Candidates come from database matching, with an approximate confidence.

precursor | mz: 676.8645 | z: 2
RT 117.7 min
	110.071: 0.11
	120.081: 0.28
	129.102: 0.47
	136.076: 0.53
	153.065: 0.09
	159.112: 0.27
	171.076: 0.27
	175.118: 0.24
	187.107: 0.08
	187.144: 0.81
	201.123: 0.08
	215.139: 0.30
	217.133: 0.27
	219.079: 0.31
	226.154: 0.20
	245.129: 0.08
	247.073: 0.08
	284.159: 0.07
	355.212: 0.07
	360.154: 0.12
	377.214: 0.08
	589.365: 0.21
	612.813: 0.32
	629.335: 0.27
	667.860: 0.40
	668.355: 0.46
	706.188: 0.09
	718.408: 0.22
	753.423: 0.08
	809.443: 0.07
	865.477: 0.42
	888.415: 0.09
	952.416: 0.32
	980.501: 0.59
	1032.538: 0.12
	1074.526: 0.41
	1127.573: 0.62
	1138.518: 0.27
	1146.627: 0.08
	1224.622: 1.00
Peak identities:
175.118	y1 +R
377.214	y3 +TT
589.365	y5 +VL
718.408	y6 +E
865.477	y7 +F
980.501	y8 +D
1127.573	y9 +F
1224.622	y10 +P
612.813	y10²⁺
226.154	b2 +KP
355.212	b3-H2O
667.860	parent-H2O²⁺
668.355	parent-NH3²⁺
187.144	internal LT-CO
215.139	internal LT
217.133	internal PF-CO
245.129	internal PF
360.154	internal PFD
120.081	F immonium
Top candidate: KPFDFEVLTTR
Probability correct: 99%
Modifications: none; Chemical formula: C63H97N15O18; Precursor mass error: +0.6 ppm; Bond coverage: 8 of 10; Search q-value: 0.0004; Observed mass: 1351.714 Da; Residues whose order the peaks leave open: V7-L8

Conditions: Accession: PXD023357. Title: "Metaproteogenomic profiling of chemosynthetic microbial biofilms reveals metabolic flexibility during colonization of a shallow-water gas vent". Sample conditions: organism: microbial mat metagenome (Epsilon- and Gammaproteobacteria); material: filamentous microbial biofilm; setting: shallow-water marine gas vent, about 3 m depth; extract: total protein, Laemmli buffer and urea, in-gel trypsin digest; method: label-free nanoLC-MS/MS, C18, Q Exactive HF, data-dependent acquisition. Protein cleavage by trypsin.